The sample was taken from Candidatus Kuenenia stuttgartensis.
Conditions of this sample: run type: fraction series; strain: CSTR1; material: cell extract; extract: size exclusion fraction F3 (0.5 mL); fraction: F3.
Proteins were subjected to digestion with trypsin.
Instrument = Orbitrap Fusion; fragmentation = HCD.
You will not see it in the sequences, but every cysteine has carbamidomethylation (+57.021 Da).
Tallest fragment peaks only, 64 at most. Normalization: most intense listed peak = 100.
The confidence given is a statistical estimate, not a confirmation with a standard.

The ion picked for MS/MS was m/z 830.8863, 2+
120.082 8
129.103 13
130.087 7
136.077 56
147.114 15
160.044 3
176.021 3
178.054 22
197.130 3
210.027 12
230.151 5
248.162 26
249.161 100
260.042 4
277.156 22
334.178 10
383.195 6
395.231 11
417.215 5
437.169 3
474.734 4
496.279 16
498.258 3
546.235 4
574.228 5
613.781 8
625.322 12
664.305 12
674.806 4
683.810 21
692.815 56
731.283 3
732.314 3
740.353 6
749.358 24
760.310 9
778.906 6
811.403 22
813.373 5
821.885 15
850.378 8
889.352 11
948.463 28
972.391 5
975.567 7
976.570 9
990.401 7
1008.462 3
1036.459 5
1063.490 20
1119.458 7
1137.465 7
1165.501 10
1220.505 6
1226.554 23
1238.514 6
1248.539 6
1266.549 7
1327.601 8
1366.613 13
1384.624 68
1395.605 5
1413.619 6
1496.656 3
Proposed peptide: YIGTYDHWETFTK
Confidence: 99%
Error: +0.7 ppm
Explained intensity: 81%
Bonds covered: 12 of 12
Taxon: Kuenenia stuttgartiensis
Precursor neutral mass: 1659.758 Da
Peak assignments: 147.114 = y1 | 248.162 = y2 | 395.231 = y3 | 496.279 = y4 | 625.322 = y5 | 811.403 = y6 | 948.463 = y7 | 474.734 = y7²⁺ | 1063.490 = y8 | 1226.554 = y9 | 613.781 = y9²⁺ | 1327.601 = y10 | 664.305 = y10²⁺ | 1384.624 = y11 | 692.815 = y11²⁺ | 749.358 = y12²⁺ | 277.156 = b2 | 334.178 = b3 | 850.378 = b7 | 1036.459 = b8 | 1165.501 = b9 | 1266.549 = b10 | 1413.619 = b11 | 129.103 = y1-H2O | 130.087 = y1-NH3 | 230.151 = y2-H2O | 1366.613 = y11-H2O | 683.810 = y11-H2O²⁺ | 740.353 = y12-H2O²⁺ | 417.215 = b4-H2O | 1248.539 = b10-H2O | 1395.605 = b11-H2O | 1496.656 = b12-H2O | 249.161 = a2 | 1008.462 = a8 | 821.885 = parent-H2O²⁺ | 437.169 = int GTYD | 120.082 = F immonium | 136.077 = Y immonium